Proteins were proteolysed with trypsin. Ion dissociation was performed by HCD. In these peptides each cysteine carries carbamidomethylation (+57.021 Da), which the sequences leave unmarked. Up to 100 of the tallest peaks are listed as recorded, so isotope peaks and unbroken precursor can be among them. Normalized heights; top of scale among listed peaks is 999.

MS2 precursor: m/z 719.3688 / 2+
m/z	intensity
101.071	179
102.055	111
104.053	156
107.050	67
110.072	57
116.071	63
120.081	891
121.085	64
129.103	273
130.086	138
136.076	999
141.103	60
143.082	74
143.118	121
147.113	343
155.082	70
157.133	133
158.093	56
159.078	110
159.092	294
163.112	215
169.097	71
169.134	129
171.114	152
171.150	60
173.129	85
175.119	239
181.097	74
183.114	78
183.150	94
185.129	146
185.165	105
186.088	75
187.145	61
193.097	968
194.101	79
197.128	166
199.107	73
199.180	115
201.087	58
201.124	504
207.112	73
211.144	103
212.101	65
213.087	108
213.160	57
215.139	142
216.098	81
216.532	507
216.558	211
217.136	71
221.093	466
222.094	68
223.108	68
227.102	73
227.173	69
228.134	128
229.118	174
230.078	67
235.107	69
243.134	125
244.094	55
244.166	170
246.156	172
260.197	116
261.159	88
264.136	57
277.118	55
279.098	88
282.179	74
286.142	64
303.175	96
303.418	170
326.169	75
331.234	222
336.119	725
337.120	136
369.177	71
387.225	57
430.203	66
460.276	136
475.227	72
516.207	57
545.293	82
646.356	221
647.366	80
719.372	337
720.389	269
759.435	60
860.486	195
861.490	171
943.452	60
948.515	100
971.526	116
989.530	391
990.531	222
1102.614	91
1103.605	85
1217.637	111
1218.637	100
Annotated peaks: 102.055 [immonium E], 129.103 [y1-H2O], 130.086 [y1-NH3], 136.076 [immonium Y], 147.113 [y1], 159.092 [immonium W], 193.097 [a2], 194.101 [a2 isotope], 221.093 [b2], 222.094 [b2 isotope], 260.197 [y2], 331.234 [y3], 336.119 [b3], 337.120 [b3 isotope], 460.276 [y4], 646.356 [y5], 647.366 [y5 isotope], 759.435 [y6], 860.486 [y7], 861.490 [y7 isotope], 971.526 [y8-H2O], 989.530 [y8], 990.531 [y8 isotope], 1102.614 [y9], 1217.637 [y10], 1218.637 [y10 isotope]
Leading candidate: GYDIETLWEALK
Conf.: 99%
Formula: C67H100N14O21; Error: +3.0 ppm; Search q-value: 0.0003; Residues the ladder does not order: G1-Y2